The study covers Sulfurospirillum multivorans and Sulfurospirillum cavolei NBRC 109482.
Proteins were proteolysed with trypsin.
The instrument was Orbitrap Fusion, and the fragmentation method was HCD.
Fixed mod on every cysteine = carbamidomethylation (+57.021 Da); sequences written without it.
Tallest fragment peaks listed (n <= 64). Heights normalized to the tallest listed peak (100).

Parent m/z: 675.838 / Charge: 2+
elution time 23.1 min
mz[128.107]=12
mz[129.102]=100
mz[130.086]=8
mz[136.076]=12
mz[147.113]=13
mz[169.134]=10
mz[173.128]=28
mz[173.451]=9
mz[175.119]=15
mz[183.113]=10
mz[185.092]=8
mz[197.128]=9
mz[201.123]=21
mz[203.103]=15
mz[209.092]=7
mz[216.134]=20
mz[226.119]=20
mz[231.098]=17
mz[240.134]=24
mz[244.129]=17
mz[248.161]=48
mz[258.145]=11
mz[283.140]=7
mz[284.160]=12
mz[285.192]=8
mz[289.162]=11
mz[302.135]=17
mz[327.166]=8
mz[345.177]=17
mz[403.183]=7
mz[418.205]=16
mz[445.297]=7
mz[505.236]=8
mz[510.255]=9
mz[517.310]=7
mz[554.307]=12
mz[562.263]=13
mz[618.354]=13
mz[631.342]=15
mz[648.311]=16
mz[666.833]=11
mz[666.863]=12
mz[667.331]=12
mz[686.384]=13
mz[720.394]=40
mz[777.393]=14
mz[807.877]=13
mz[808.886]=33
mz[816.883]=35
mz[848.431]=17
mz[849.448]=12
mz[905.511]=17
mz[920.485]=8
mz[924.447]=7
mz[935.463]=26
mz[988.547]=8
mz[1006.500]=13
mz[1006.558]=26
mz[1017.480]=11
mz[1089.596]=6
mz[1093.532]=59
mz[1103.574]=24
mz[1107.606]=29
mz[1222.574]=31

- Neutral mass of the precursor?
  Applying (m/z − 1.00728) × 2 yields 1349.661 Da.

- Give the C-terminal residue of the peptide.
  That is arginine (R).

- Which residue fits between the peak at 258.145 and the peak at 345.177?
  Between the peaks lies a gap of 87.032, matching serine (S), for which the residue mass is 87.032.

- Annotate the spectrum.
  {"y1 +R": 175.12, "y4 +QTI": 517.31, "y6 +ME": 777.39, "y7 +A": 848.43, "y8 +S": 935.46, "y9 +A": 1006.50, "y10 +S": 1093.53, "y11 +E": 1222.57, "b2 +KE": 258.15, "b3 +S": 345.18, "b2-H2O": 240.13, "b3-H2O": 327.17, "precursor-H2O(2+)": 666.83, "precursor-NH3(2+)": 667.33}

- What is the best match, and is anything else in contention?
  KESASAMEQTIR
Match probability: 99%

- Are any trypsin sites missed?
  Count: 1. Location: after K1.

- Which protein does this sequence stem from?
  histidine kinase (cheA, A0AA86AL82, Sulfurospirillum multivorans), residues 236 to 247.

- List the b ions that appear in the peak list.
  b2 and b3.